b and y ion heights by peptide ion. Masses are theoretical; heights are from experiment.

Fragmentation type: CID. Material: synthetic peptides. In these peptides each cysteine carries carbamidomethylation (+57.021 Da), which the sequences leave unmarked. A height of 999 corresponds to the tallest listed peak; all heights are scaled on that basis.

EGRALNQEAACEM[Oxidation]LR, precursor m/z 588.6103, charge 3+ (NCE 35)
175.119 = 30 <y1>; 282.644 = 10 <y4^2>; 288.203 = 80 <y2>; 321.172 = 40 <b6^2>;
343.172 = 20 <b3>; 362.659 = 220 <y5^2>; 385.201 = 60 <b7^2>; 398.178 = 190 <y6^2>;
414.210 = 10 <b4>; 433.697 = 230 <y7^2>; 435.238 = 210 <y3>; 449.723 = 280 <b8^2>;
485.241 = 470 <b9^2>; 498.218 = 90 <y8^2>; 520.760 = 549 <b10^2>; 527.294 = 60 <b5>;
562.247 = 50 <y9^2>; 564.281 = 350 <y4>; 600.775 = 90 <b11^2>; 619.269 = 80 <y10^2>;
641.337 = 70 <b6>; 665.296 = 110 <b12^2>; 675.811 = 20 <y11^2>; 724.312 = 829 <y5>;
738.814 = 120 <b13^2>; 769.395 = 70 <b7>; 795.349 = 999 <y6>; 817.891 = 10 <y14^2>;
866.386 = 579 <y7>; 898.438 = 100 <b8>; 969.475 = 80 <b9>; 995.428 = 100 <y8>;
1040.512 = 70 <b10>

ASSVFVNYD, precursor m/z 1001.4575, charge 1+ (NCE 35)
297.108 = 10 <y2>; 345.177 = 10 <b4>; 411.151 = 50 <y3>; 492.245 = 80 <b5>;
510.219 = 150 <y4>; 591.314 = 420 <b6>; 657.288 = 390 <y5>; 705.357 = 300 <b7>;
756.356 = 110 <y6>; 843.388 = 80 <y7>; 868.420 = 999 <b8>; 930.420 = 10 <y8>

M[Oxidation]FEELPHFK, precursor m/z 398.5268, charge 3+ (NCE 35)
264.650 = 749 <y4^2>; 294.181 = 125 <y2>; 295.111 = 250 <b2>; 321.192 = 749 <y5^2>;
385.713 = 500 <y6^2>; 431.240 = 125 <y3>; 450.700 = 500 <b7^2>; 523.769 = 500 <y8^2>;
524.234 = 375 <b8^2>; 528.293 = 999 <y4>; 553.196 = 500 <b4>

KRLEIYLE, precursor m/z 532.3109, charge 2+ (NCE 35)
261.145 = 230 <y2>; 285.203 = 30 <b2>; 320.711 = 10 <b5^2>; 398.287 = 40 <b3>;
402.242 = 150 <b6^2>; 424.208 = 70 <y3>; 458.784 = 999 <b7^2>; 468.263 = 40 <y7^2>;
527.330 = 60 <b4>; 640.414 = 400 <b5>; 666.334 = 10 <y5>; 803.477 = 599 <b6>;
916.561 = 310 <b7>; 935.520 = 40 <y7>

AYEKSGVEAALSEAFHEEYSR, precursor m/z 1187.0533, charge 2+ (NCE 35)
364.150 = 20 <b3>; 425.214 = 110 <y3>; 492.245 = 40 <b4>; 554.257 = 220 <y4>;
579.277 = 90 <b5>; 603.804 = 20 <b12^2>; 636.299 = 20 <b6>; 683.299 = 230 <y5>;
684.315 = 100 <y11^2>; 703.844 = 10 <b14^2>; 719.833 = 10 <y12^2>; 735.367 = 180 <b7>;
819.873 = 30 <y14^2>; 820.358 = 539 <y6>; 845.907 = 20 <b16^2>; 864.410 = 140 <b8>;
897.918 = 10 <y16^2>; 910.429 = 20 <b17^2>; 935.447 = 170 <b9>; 941.434 = 140 <y17^2>;
967.427 = 430 <y7>; 974.950 = 20 <b18^2>; 1005.482 = 609 <y18^2>; 1006.484 = 320 <b10>;
1038.464 = 669 <y8>; 1056.481 = 20 <b19^2>; 1070.003 = 170 <y19^2>; 1099.997 = 20 <b20^2>;
1119.568 = 340 <b11>; 1151.535 = 150 <y20^2>; 1167.506 = 270 <y9>; 1206.600 = 60 <b12>;
1254.539 = 999 <y10>; 1335.643 = 150 <b13>; 1367.623 = 639 <y11>; 1406.680 = 100 <b14>;
1438.660 = 589 <y12>; 1509.697 = 599 <y13>; 1553.748 = 150 <b15>; 1638.740 = 569 <y14>;
1690.807 = 150 <b16>; 1737.808 = 60 <y15>; 1794.829 = 240 <y16>; 1819.850 = 150 <b17>;
1881.861 = 240 <y17>; 1948.892 = 70 <b18>

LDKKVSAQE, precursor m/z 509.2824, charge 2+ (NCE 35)
148.060 = 30 <y1>; 229.118 = 70 <b2>; 276.119 = 70 <y2>; 347.156 = 30 <y3>;
357.213 = 40 <b3>; 395.227 = 999 <y7^2>; 434.188 = 100 <y4>; 435.756 = 340 <b8^2>;
452.740 = 180 <y8^2>; 485.308 = 80 <b4>; 533.257 = 50 <y5>; 584.377 = 150 <b5>;
661.352 = 190 <y6>; 671.409 = 70 <b6>; 742.446 = 90 <b7>; 789.446 = 150 <y7>;
870.504 = 70 <b8>; 904.473 = 30 <y8>

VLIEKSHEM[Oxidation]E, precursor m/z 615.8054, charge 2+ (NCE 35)
213.160 = 170 <b2>; 295.096 = 100 <y2>; 324.618 = 10 <y5^2>; 326.244 = 50 <b3>;
388.666 = 30 <y6^2>; 404.240 = 50 <b7^2>; 424.138 = 60 <y3>; 453.187 = 20 <y7^2>;
455.286 = 60 <b4>; 468.761 = 40 <b8^2>; 509.729 = 909 <y8^2>; 542.279 = 290 <b9^2>;
561.197 = 120 <y4>; 566.271 = 350 <y9^2>; 583.381 = 999 <b5>; 648.229 = 160 <y5>;
670.413 = 30 <b6>; 776.324 = 200 <y6>; 807.472 = 120 <b7>; 905.367 = 300 <y7>;
936.515 = 160 <b8>; 1018.451 = 320 <y8>

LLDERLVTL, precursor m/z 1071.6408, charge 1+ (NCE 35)
601.403 = 120 <y5>; 627.346 = 50 <b5>; 730.446 = 999 <y6>; 740.430 = 20 <b6>;
839.499 = 40 <b7>; 845.473 = 30 <y7>; 940.546 = 230 <b8>; 958.557 = 170 <y8>

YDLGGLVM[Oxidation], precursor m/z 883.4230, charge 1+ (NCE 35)
265.122 = 40 <y2>; 378.206 = 40 <y3>; 435.227 = 50 <y4>; 449.203 = 20 <b4>;
492.249 = 70 <y5>; 506.225 = 30 <b5>; 605.333 = 280 <y6>; 619.309 = 410 <b6>;
718.377 = 999 <b7>; 720.360 = 10 <y7>

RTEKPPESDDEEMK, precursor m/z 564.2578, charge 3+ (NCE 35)
258.156 = 40 <b2>; 278.153 = 300 <y2>; 306.677 = 60 <b5^2>; 355.203 = 30 <b6^2>;
383.650 = 20 <y6^2>; 387.199 = 100 <b3>; 407.196 = 50 <y3>; 419.725 = 160 <b7^2>;
427.166 = 40 <y7^2>; 463.241 = 30 <b8^2>; 491.687 = 70 <y8^2>; 515.294 = 350 <b4>;
520.754 = 210 <b9^2>; 536.238 = 200 <y4>; 540.214 = 90 <y9^2>; 578.267 = 350 <b10^2>;
588.740 = 210 <y10^2>; 612.346 = 30 <b5>; 642.789 = 150 <b11^2>; 651.265 = 100 <y5>;
707.310 = 999 <b12^2>; 709.399 = 20 <b6>; 717.309 = 70 <y12^2>; 766.292 = 50 <y6>;
767.833 = 80 <y13^2>; 772.830 = 260 <b13^2>; 838.442 = 20 <b7>; 853.324 = 120 <y7>;
925.474 = 10 <b8>; 982.367 = 40 <y8>; 1040.501 = 10 <b9>; 1079.420 = 80 <y9>;
1176.473 = 20 <y10>

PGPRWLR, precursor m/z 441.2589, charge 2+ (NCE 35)
155.081 = 91 <b2>; 175.119 = 681 <y1>; 288.203 = 91 <y2>; 354.203 = 91 <b6^2>;
364.222 = 272 <y5^2>; 392.732 = 363 <y6^2>; 408.235 = 136 <b4>; 474.282 = 318 <y3>;
594.315 = 136 <b5>; 707.399 = 999 <b6>

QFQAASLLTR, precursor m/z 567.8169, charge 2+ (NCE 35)
175.119 = 60 <y1>; 276.134 = 400 <b2>; 295.187 = 20 <y5^2>; 389.251 = 430 <y3>;
404.193 = 90 <b3>; 475.230 = 60 <b4>; 502.335 = 340 <y4>; 503.788 = 100 <y9^2>;
546.267 = 140 <b5>; 589.367 = 999 <y5>; 633.299 = 20 <b6>; 660.404 = 549 <y6>;
731.441 = 460 <y7>; 746.383 = 60 <b7>; 859.467 = 390 <b8>; 960.515 = 20 <b9>;
1006.568 = 30 <y9>

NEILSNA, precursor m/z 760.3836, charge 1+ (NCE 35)
244.093 = 150 <b2>; 291.130 = 50 <y3>; 357.177 = 999 <b3>; 404.214 = 460 <y4>;
470.261 = 999 <b4>; 517.298 = 390 <y5>; 557.293 = 629 <b5>; 646.341 = 20 <y6>;
671.336 = 460 <b6>

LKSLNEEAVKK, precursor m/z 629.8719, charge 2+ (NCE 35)
242.186 = 110 <b2>; 275.208 = 60 <y2>; 329.218 = 50 <b3>; 343.198 = 20 <b6^2>;
374.276 = 60 <y3>; 442.302 = 40 <b4>; 443.237 = 40 <b8^2>; 445.313 = 90 <y4>;
492.772 = 20 <b9^2>; 509.282 = 220 <y9^2>; 556.345 = 170 <b5>; 573.330 = 360 <y10^2>;
574.356 = 110 <y5>; 685.388 = 50 <b6>; 703.398 = 80 <y6>; 814.430 = 70 <b7>;
817.441 = 170 <y7>; 885.468 = 90 <b8>; 930.525 = 150 <y8>; 984.536 = 340 <b9>;
1017.557 = 999 <y9>; 1112.631 = 230 <b10>